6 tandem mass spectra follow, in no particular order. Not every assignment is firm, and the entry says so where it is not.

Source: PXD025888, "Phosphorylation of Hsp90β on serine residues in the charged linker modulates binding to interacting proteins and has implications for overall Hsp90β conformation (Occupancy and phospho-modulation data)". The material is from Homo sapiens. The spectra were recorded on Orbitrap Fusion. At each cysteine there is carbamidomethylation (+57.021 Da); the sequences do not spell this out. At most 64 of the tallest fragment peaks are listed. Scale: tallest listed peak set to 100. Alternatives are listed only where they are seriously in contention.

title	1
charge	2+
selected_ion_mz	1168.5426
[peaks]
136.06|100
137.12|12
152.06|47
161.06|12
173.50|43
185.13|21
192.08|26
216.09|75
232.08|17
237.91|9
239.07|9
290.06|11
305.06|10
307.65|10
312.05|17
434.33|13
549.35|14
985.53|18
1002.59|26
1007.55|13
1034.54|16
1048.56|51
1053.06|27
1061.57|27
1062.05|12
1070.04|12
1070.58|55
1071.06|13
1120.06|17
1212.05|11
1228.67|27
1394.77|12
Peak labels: no ion series assigned
Peptide call: none found

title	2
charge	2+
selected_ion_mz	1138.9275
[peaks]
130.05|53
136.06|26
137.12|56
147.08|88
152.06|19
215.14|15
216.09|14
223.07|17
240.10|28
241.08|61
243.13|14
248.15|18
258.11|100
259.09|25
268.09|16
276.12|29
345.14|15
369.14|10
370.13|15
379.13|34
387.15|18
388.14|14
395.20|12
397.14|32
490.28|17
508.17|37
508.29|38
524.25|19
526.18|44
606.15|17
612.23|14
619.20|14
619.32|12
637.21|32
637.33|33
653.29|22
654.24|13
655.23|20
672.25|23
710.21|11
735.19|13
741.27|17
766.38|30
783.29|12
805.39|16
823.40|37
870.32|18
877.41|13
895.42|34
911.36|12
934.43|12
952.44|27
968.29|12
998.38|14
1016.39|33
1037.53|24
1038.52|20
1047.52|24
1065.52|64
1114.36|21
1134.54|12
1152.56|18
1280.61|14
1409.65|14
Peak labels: 147.08 -> y1 | 276.12 -> y2 | 243.13 -> b2 | 508.29 -> b4 | 637.33 -> b5 | 766.38 -> b6 | 895.42 -> b7 | 952.44 -> b8 | 1065.52 -> b9 | 1152.56 -> b10 | 1280.61 -> b11 | 1409.65 -> b12 | 130.05 -> y1-17 | 258.11 -> y2-18 | 259.09 -> y2-17 | 387.15 -> y3-18 | 388.14 -> y3-17 | 1114.36 -> y9-98 | 490.28 -> b4-18 | 619.32 -> b5-18 | 877.41 -> b7-18 | 934.43 -> b8-18 | 1047.52 -> b9-18 | 1134.54 -> b10-18 | 215.14 -> a2 | 1037.53 -> a9 | 345.14 -> internal SQE | 395.20 -> internal EK[+8.0142]E | 524.25 -> internal EK[+8.0142]EE | 1038.52 -> a9 13C
Peptide call: LEK[+8.0142]EEEEGISQES[+79.9663]S[+79.9663]EEEQ (prob. 0.99)
Modifications: a heavy SILAC label on K3, phosphorylation on S13 and phosphorylation on S14 | Calculated mass: 2275.8386 Da | Protein's organism: Homo sapiens

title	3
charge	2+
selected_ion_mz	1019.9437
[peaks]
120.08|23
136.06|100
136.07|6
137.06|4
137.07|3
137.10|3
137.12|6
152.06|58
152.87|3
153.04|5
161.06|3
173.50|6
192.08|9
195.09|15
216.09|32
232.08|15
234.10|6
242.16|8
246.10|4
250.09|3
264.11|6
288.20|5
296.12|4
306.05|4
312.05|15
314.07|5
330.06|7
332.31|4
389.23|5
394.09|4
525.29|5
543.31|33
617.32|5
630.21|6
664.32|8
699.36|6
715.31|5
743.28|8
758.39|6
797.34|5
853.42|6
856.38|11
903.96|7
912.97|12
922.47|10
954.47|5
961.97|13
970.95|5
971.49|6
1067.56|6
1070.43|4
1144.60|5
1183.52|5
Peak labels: 242.16 -> y2 | 389.23 -> y3 | 543.31 -> y5 | 797.34 -> y7 | 1070.43 -> y10 | 1183.52 -> y11 | 195.09 -> b2 | 630.21 -> b6 | 743.28 -> b7 | 856.38 -> b8 | 137.12 -> y1-18 | 525.29 -> y5-18 | 699.36 -> y7-98 | 264.11 -> b3-98 | 758.39 -> b8-98 | 1144.60 -> b12-98 | 970.95 -> parent-98(2+) | 120.08 -> F immonium
Peptide call: HGS[+79.9663]GPNIILTGDSS[+79.9663]PGFSK[+8.0142] (prob. 0.85) or HGS[+79.9663]GPNIILTGDS[+79.9663]SPGFSK[+8.0142] (prob. 0.10)
Positional isomers that this scan does not fully resolve.
Modifications: phosphorylation on S3, phosphorylation on S14 and a heavy SILAC label on K19 | Calculated mass: 2037.8690 Da | Protein's organism: Homo sapiens

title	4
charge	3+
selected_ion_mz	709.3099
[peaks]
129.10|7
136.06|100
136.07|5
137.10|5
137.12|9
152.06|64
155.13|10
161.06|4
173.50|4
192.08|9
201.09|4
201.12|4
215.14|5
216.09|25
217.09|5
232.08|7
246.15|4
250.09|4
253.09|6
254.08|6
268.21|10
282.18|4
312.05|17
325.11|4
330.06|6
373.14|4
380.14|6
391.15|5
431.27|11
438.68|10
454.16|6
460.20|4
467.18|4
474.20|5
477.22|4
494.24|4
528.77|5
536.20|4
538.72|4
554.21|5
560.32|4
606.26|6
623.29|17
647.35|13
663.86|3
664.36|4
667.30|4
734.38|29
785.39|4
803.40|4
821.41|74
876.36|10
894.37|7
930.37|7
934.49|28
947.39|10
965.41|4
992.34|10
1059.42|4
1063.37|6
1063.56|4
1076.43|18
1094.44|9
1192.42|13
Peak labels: 155.13 -> y1 | 268.21 -> y2 | 431.27 -> y3 | 560.32 -> y4 | 647.35 -> y5 | 734.38 -> y6 | 821.41 -> y7 | 934.49 -> y8 | 494.24 -> b4 | 623.29 -> b5 | 992.34 -> b8 | 1063.37 -> b9 | 1192.42 -> b10 | 137.12 -> y1-18 | 803.40 -> y7-18 | 477.22 -> b4-17 | 606.26 -> b5-17 | 894.37 -> b8-98 | 965.41 -> b9-98 | 1094.44 -> b10-98 | 380.14 -> internal SEY | 391.15 -> internal SSSE | 467.18 -> internal SSEY | 136.07 -> Y immonium
Peptide call: K[+8.0142]DNQES[+79.9663]SDAELSSSEYIK[+8.0142] (prob. 0.55) or K[+8.0142]DNQESS[+79.9663]DAELSSSEYIK[+8.0142] (prob. 0.40)
Positional isomers that this scan does not fully resolve.
Protein's organism: Homo sapiens

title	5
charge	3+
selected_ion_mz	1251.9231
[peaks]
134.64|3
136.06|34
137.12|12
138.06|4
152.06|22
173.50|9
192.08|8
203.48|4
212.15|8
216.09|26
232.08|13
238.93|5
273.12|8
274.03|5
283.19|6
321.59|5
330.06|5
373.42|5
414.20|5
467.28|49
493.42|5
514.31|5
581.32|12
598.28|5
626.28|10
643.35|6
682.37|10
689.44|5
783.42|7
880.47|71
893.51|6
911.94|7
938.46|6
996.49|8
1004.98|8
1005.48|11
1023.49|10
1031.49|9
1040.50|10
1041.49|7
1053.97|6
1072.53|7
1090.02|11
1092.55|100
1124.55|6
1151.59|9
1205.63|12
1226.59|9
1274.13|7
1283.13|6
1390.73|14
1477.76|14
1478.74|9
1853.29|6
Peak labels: 212.15 -> y2 | 283.19 -> y3 | 467.28 -> y5 | 581.32 -> y6 | 682.37 -> y7 | 783.42 -> y8 | 880.47 -> y9 | 1092.55 -> y11 | 1205.63 -> y12 | 1390.73 -> y14 | 1477.76 -> y15 | 1090.02 -> y22(2+) | 514.31 -> b4 | 643.35 -> b5 | 893.51 -> b7 | 1151.59 -> b9 | 1053.97 -> b18(2+) | 137.12 -> y1-18 | 1124.55 -> y23-98(2+) | 911.94 -> b16-98(2+) | 1004.98 -> b18-98(2+) | 1040.50 -> b19-98(2+) | 273.12 -> internal SGQ | 414.20 -> internal PTTN | 626.28 -> internal PDPTTN | 1005.48 -> b18-98(2+) 13C | 1478.74 -> y15 13C
Peptide call: K[+8.0142]YTLENK[+8.0142]EEGSLS[+79.9663]DTEADAVSGQLPDPTTNPSAGK[+8.0142] (prob. 0.40) or K[+8.0142]YTLENK[+8.0142]EEGSLSDT[+79.9663]EADAVSGQLPDPTTNPSAGK[+8.0142] (prob. 0.30) or K[+8.0142]YTLENK[+8.0142]EEGS[+79.9663]LSDTEADAVSGQLPDPTTNPSAGK[+8.0142] (prob. 0.25)
Positional isomers that this scan does not fully resolve.
Protein's organism: Homo sapiens

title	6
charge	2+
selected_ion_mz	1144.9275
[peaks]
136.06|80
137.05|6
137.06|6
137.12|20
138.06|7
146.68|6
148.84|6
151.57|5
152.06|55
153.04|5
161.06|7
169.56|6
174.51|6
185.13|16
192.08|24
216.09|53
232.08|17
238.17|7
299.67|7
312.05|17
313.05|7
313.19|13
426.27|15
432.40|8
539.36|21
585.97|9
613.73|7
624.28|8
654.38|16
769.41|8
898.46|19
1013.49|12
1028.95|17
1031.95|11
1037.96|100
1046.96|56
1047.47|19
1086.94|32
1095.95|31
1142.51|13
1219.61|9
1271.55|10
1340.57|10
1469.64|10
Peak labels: 185.13 -> y1 | 313.19 -> y2 | 426.27 -> y3 | 539.36 -> y4 | 654.38 -> y5 | 769.41 -> y6 | 898.46 -> y7 | 1013.49 -> y8 | 1142.51 -> y9 | 1271.55 -> y10 | 238.17 -> b2 | 1340.57 -> y11-98 | 1469.64 -> y12-98 | 624.28 -> b6-98 | 1095.95 -> parent-98(2+)
Peptide call: K[+8.0142]TSS[+79.9663]DDES[+79.9663]EEDEDDLLQR[+10.0083] (prob. 0.50) or K[+8.0142]TS[+79.9663]SDDES[+79.9663]EEDEDDLLQR[+10.0083] (prob. 0.45)
Positional isomers that this scan does not fully resolve.
Protein's organism: Homo sapiens